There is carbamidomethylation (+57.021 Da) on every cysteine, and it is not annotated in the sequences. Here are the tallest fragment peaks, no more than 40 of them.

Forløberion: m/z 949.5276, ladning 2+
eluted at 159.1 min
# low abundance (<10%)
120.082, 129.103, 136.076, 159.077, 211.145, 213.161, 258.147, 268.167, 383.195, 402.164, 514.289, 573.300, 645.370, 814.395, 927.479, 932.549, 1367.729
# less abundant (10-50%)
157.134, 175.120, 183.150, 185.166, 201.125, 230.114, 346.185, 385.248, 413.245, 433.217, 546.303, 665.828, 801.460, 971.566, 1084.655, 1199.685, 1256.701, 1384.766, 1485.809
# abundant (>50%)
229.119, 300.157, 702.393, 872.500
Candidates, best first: {"VEAITQGDLVAVGVLSGNR": "99%"}
PTMs: none | Molecular formula: C81H140N24O28 | Theoretical neutral mass: 1897.0269 Da | Mass error: +7.2 ppm | Matched intensity: 87% | Cleavages seen: 16 of 18 | Protein match: Cytoplasmic aconitate hydratase (ACO1, P21399) | Protein positions: 518-536 | Measured neutral mass: 1897.041 Da
Fragment matches: {"y1": 175.12, "internal LV-CO": 185.17, "a2": 201.13, "internal LV": 213.16, "b2": 229.12, "internal TQ": 230.11, "internal LSG": 258.15, "b3": 300.16, "y3": 346.19, "a4": 385.25, "internal TQGD": 402.16, "b4": 413.25, "y4": 433.22, "b5": 514.29, "y5": 546.30, "y6": 645.37, "y7": 702.39, "y8": 801.46, "b8": 814.40, "y9": 872.50, "b9": 927.48, "y10": 971.57, "y11": 1084.66, "y12": 1199.69, "y13": 1256.70, "y14-NH3": 1367.73, "y14": 1384.77, "y15": 1485.81}

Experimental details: Sample organism: Homo sapiens. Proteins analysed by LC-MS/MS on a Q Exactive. Experimental condition: method: Q Exactive, LC-MS/MS. Fragmentation was done with HCD.